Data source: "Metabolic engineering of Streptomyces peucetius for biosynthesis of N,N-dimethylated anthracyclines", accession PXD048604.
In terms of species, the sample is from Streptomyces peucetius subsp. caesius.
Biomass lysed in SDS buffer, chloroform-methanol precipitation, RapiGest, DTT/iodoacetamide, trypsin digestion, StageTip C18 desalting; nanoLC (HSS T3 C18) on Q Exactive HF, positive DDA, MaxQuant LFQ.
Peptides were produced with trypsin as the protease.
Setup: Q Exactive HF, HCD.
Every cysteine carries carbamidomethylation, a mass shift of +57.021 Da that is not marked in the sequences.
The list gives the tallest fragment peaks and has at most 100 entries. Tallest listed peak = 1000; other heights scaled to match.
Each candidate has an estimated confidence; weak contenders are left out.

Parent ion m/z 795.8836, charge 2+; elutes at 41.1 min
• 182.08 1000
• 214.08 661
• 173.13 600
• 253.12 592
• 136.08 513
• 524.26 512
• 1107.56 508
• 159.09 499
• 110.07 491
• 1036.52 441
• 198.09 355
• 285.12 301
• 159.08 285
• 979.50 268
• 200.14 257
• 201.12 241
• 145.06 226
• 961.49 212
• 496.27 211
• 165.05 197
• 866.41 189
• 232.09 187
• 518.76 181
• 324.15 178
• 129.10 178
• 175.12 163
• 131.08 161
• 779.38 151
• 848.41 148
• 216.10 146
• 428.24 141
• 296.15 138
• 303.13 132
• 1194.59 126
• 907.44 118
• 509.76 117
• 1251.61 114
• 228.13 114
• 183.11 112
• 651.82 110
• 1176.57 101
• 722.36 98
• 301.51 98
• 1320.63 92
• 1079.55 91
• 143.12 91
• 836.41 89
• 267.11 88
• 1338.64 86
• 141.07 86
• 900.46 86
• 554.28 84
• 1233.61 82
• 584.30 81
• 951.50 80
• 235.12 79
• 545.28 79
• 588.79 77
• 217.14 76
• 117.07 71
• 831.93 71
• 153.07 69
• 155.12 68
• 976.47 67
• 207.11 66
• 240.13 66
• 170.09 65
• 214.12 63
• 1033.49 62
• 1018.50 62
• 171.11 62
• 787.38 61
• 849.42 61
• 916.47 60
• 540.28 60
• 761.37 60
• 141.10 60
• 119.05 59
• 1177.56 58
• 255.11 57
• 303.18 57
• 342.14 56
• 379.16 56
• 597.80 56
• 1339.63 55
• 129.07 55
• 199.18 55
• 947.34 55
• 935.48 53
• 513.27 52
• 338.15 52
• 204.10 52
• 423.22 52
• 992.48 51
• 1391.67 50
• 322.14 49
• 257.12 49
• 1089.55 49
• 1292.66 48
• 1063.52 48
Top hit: TVWHPTGSLGASGSAY
Probability: 0.99
Modified residues: none
Molecular formula: C71H103N19O23
Calculated monoisotopic mass: 1589.7474 Da
Precursor error: +3.3 ppm
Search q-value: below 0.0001
Source protein: Aldehyde dehydrogenase family protein (OGH68_22985, A0ABY6IAL2)
Protein positions: 283-298
Neutral mass: 1589.753 Da
Annotation: 182.08 is y1, 253.12 is y2, 201.12 is b2, 524.26 is b4, 722.36 is b6, 779.38 is b7, 866.41 is b8, 979.50 is b9, 1036.52 is b10, 518.76 is b10++, 1107.56 is b11, 554.28 is b11++, 1194.59 is b12, 597.80 is b12++, 1251.61 is b13, 1338.64 is b14, 322.14 is y3-H2O, 379.16 is y4-H2O, 183.11 is b2-H2O, 761.37 is b7-H2O, 848.41 is b8-H2O, 961.49 is b9-H2O, 1018.50 is b10-H2O, 509.76 is b10-H2O++, 1089.55 is b11-H2O, 545.28 is b11-H2O++, 1176.57 is b12-H2O, 588.79 is b12-H2O++, 1233.61 is b13-H2O, 1320.63 is b14-H2O, 1391.67 is b15-H2O, 173.13 is a2, 496.27 is a4, 117.07 is int. GS-CO, 129.07 is int. GA, 131.08 is int. TG-CO, 141.07 is int. TG-H2O, 143.12 is int. LG-CO, 145.06 is int. GS, 159.08 is int. TG, 171.11 is int. LG, 198.09 is int. GAS-H2O, 214.08 is int. SGS-H2O, 216.10 is int. GAS, 232.09 is int. SGS, 235.12 is int. HP, 296.15 is int. WH-CO, 303.13 is int. ASGS, 324.15 is int. WH, 423.22 is int. VWH, 513.27 is int. PTGSLG, 110.07 is Imm-H, 136.08 is Imm-Y, 159.09 is Imm-W